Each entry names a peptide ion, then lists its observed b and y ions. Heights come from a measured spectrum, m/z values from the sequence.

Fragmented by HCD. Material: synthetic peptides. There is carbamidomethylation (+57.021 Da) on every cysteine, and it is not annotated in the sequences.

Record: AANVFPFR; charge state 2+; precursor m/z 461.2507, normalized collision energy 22
{143.081, 16.0}(b2) {175.119, 1.9}(y1) {257.124, 31.2}(b3) {283.658, 0.9}(y4²⁺) {322.187, 1.1}(y2)
{333.192, 1.0}(y5²⁺) {356.193, 20.4}(b4) {390.214, 11.0}(y6²⁺) {419.240, 51.9}(y3) {425.732, 3.1}(y7²⁺)
{503.261, 4.7}(b5) {566.309, 100.0}(y4) {665.377, 22.3}(y5) {747.382, 0.2}(b7) {779.420, 24.2}(y6)
{850.457, 1.4}(y7)

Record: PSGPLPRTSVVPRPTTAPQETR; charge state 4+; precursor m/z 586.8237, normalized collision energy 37
{175.119, 7.1}(y1) {185.092, 6.4}(b2) {242.114, 4.8}(b3) {276.167, 19.0}(y2) {315.664, 1.0}(y5²⁺)
{405.209, 0.9}(y3) {500.757, 1.1}(y9²⁺) {533.268, 1.0}(y4) {572.325, 0.9}(b17³⁺) {627.333, 3.5}(y11²⁺)
{630.321, 3.6}(y5) {631.682, 5.7}(y17³⁺) {669.376, 1.5}(y18³⁺) {676.868, 1.9}(y12²⁺) {701.358, 2.0}(y6)
{701.727, 10.3}(y19³⁺) {705.404, 0.8}(b7) {720.734, 44.7}(y20³⁺) {726.402, 1.7}(y13²⁺) {749.745, 100.0}(y21³⁺)
{769.918, 2.1}(y14²⁺) {802.405, 2.0}(y7) {820.442, 4.4}(y15²⁺) {857.984, 1.5}(b17²⁺) {903.453, 1.2}(y8)
{1000.506, 9.5}(y9)

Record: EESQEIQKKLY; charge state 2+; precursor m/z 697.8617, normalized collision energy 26
{182.081, 5.6}(y1) {259.092, 13.7}(b2) {295.165, 22.9}(y2) {346.124, 3.0}(b3) {423.260, 16.8}(y3)
{461.274, 1.1}(y7²⁺) {474.183, 4.6}(b4) {525.303, 4.2}(y8²⁺) {550.783, 19.8}(b9²⁺) {551.355, 12.8}(y4)
{568.819, 48.5}(y9²⁺) {603.226, 11.1}(b5) {607.325, 100.0}(b10²⁺) {633.340, 12.0}(y10²⁺) {679.414, 14.9}(y5)
{716.310, 8.3}(b6) {792.498, 13.2}(y6) {844.368, 4.7}(b7) {921.540, 11.2}(y7) {972.463, 3.7}(b8)
{1049.599, 3.3}(y8) {1100.558, 16.8}(b9) {1136.631, 10.6}(y9) {1213.642, 1.5}(b10)

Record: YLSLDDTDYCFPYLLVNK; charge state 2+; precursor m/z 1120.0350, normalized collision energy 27
{147.113, 12.0}(y1) {261.156, 69.6}(y2) {277.155, 45.2}(b2) {360.224, 72.3}(y3) {364.187, 44.0}(b3)
{473.308, 67.3}(y4) {586.392, 30.7}(y5) {592.298, 13.2}(b5) {707.325, 14.0}(b6) {749.456, 3.7}(y6)
{846.508, 100.0}(y7) {923.399, 19.7}(b8) {993.577, 48.2}(y8) {1086.463, 4.5}(b9) {1153.607, 58.9}(y9)
{1316.671, 38.9}(y10) {1393.562, 11.8}(b11) {1431.698, 31.4}(y11) {1532.745, 26.9}(y12) {1647.772, 22.0}(y13)
{1653.678, 5.0}(b13) {1762.799, 35.5}(y14) {1766.762, 4.7}(b14) {1962.915, 6.5}(y16)

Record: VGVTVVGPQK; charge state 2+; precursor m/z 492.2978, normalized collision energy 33
{147.113, 7.3}(y1) {157.097, 28.5}(b2) {256.166, 15.4}(b3) {264.661, 0.3}(y5²⁺) {275.171, 2.3}(y2)
{314.195, 1.2}(y6²⁺) {357.213, 18.0}(b4) {364.719, 1.9}(y7²⁺) {372.224, 30.5}(y3) {414.253, 2.3}(y8²⁺)
{429.246, 81.3}(y4) {456.282, 8.0}(b5) {528.314, 80.1}(y5) {555.350, 0.7}(b6) {612.372, 0.8}(b7)
{627.382, 43.4}(y6) {728.430, 100.0}(y7) {827.499, 15.0}(y8) {837.483, 0.2}(b9) {884.520, 51.4}(y9)

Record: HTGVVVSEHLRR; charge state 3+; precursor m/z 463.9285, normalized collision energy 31
{175.119, 22.0}(y1) {222.656, 0.5}(y3²⁺) {239.114, 23.8}(b2) {291.185, 16.0}(y4²⁺) {296.135, 0.8}(b3)
{331.220, 1.0}(y2) {355.706, 1.1}(y5²⁺) {395.204, 2.8}(b4) {399.222, 3.8}(y6²⁺) {444.304, 1.9}(y3)
{448.757, 4.6}(y7²⁺) {494.272, 2.6}(b5) {498.291, 11.0}(y8²⁺) {530.283, 0.6}(b10²⁺) {547.825, 5.9}(y9²⁺)
{576.336, 80.6}(y10²⁺) {581.363, 2.4}(y4) {593.341, 0.7}(b6) {608.333, 4.4}(b11²⁺) {626.860, 100.0}(y11²⁺)
{680.373, 0.9}(b7) {710.406, 0.9}(y5) {797.438, 2.7}(y6) {809.415, 1.3}(b8) {896.506, 1.7}(y7)
{995.574, 1.9}(y8)

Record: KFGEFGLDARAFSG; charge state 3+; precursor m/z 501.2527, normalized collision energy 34
{163.071, 33.1}(y2) {276.171, 4.8}(b2) {305.155, 1.0}(b5²⁺) {310.140, 1.3}(y3) {333.192, 4.9}(b3)
{333.666, 1.3}(b6²⁺) {462.235, 18.8}(b4) {537.278, 11.5}(y5) {561.291, 23.9}(b10²⁺) {596.809, 11.3}(b11²⁺)
{608.315, 49.3}(y6) {609.303, 19.5}(b5) {666.325, 53.9}(b6) {670.343, 9.7}(b12²⁺) {687.328, 0.9}(y13²⁺)
{713.859, 2.1}(b13²⁺) {723.342, 100.0}(y7) {779.409, 5.3}(b7) {836.426, 5.7}(y8) {893.448, 3.9}(y9)
{894.436, 9.7}(b8) {965.473, 1.2}(b9)

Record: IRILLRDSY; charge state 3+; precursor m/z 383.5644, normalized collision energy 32
{135.600, 0.5}(b2²⁺) {182.081, 16.5}(y1) {192.142, 0.7}(b3²⁺) {248.684, 0.4}(b4²⁺) {269.113, 2.1}(y2)
{270.192, 46.4}(b2) {383.277, 52.4}(b3) {384.140, 0.4}(y3) {440.790, 100.0}(b7²⁺) {484.306, 33.5}(b8²⁺)
{496.361, 26.2}(b4) {518.301, 12.8}(y8²⁺) {540.241, 25.3}(y4) {609.445, 5.6}(b5) {653.325, 35.6}(y5)
{766.409, 2.9}(y6) {879.493, 0.4}(y7) {880.573, 0.3}(b7)

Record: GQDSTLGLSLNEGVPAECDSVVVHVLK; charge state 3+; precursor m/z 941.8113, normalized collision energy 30
{147.113, 9.6}(y1) {186.087, 19.1}(b2) {260.197, 9.6}(y2) {301.114, 26.7}(b3) {359.265, 8.3}(y3)
{388.146, 5.1}(b4) {489.194, 2.8}(b5) {496.324, 22.5}(y4) {578.313, 2.1}(y10²⁺) {595.393, 13.2}(y5)
{602.278, 6.2}(b6) {659.299, 2.2}(b7) {678.353, 2.6}(y12²⁺) {694.461, 12.8}(y6) {726.879, 100.0}(y13²⁺)
{772.384, 7.8}(b8) {776.414, 2.5}(y14²⁺) {793.529, 2.7}(y7) {869.446, 2.0}(y16²⁺) {880.561, 10.9}(y8)
{995.588, 9.6}(y9) {1026.525, 7.0}(y19²⁺) {1111.578, 9.2}(y21²⁺) {1155.619, 14.8}(y10) {1168.120, 2.3}(y22²⁺)
{1215.585, 2.1}(b12) {1272.607, 4.5}(b13) {1284.662, 12.1}(y11) {1355.699, 7.7}(y12) {1371.675, 2.0}(b14)
{1452.752, 74.0}(y13) {1608.841, 2.7}(y15)